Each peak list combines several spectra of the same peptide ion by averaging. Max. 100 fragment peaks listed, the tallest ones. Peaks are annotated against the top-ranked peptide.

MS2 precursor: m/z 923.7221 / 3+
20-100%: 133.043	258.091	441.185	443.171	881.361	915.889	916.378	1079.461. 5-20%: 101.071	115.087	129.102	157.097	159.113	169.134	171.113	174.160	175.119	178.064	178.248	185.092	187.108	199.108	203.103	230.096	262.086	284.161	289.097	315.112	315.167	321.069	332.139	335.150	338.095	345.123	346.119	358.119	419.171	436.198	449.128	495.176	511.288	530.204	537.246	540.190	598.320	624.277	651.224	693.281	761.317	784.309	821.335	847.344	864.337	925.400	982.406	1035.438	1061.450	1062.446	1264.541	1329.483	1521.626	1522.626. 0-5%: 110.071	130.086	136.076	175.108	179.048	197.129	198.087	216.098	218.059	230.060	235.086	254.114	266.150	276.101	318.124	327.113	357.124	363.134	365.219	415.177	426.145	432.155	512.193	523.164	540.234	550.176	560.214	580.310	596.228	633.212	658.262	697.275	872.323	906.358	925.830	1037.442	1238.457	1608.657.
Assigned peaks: Imm-Q (101.071), Imm-C(cam) (133.043), internal VS-CO (159.113), internal PV-CO (169.134), internal PT-CO (171.113), a2 (175.108), y1 (175.119), b2-H2O (185.092), internal VS (187.108), internal PV (197.129), internal QS-H2O (198.087), internal PT (199.108), b2 (203.103), internal QS (216.098), internal C[Carbamidomethyl]G (218.059), internal PC[Carbamidomethyl]-CO (230.096), internal PC[Carbamidomethyl] (258.091), internal TC[Carbamidomethyl] (262.086), internal PVS-H2O (266.150), internal PVS (284.161), internal C[Carbamidomethyl]Q (289.097), internal PC[Carbamidomethyl]G (315.112), internal SVQ (315.167), y2-NH3 (318.124), internal C[Carbamidomethyl]C[Carbamidomethyl] (321.069), y2 (335.150), b3-H2O (345.123), internal C[Carbamidomethyl]GQ (346.119), b3 (363.134), y3-NH3 (419.171), y3 (436.198), y7(2+) (441.185), internal PC[Carbamidomethyl]GQ (443.171), internal C[Carbamidomethyl]C[Carbamidomethyl]Q (449.128), a4 (495.176), internal PVSVQ (511.288), b4 (523.164), y4 (537.246), y9(2+) (540.234), internal TC[Carbamidomethyl]C[Carbamidomethyl]Q (550.176), internal PVSVQS (598.320), y5 (624.277), b5-H2O (633.212), b5 (651.224), y13(2+) (761.317), y6 (784.309), b7 (847.344), y7-NH3 (864.337), y7 (881.361), y8 (982.406), y9-H2O (1061.450), y9-H2O M+1 (1062.446), y9 (1079.461), y11 (1264.541), y13 (1521.626), y13 M+1 (1522.626), y14 (1608.657)
Ranked matches:
- TTC[Carbamidomethyl]C[Carbamidomethyl]QPVSVQSPC[Carbamidomethyl]GQPTPC[Carbamidomethyl]STTC[Carbamidomethyl]R | 0.99
Calculated monoisotopic mass: 2768.1445 Da
Backbone bonds with an ion: 17 of 23
From protein: Keratin-associated protein 2-2 (KRTAP2-2, Q9BYT5)
Position in protein: 96-119
Taxon: Homo sapiens
Residues whose order the peaks leave open: P6-V7, S8-Q10, P12-C13, G14-Q15

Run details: Source organism: Homo sapiens. Fragmentation mode: HCD.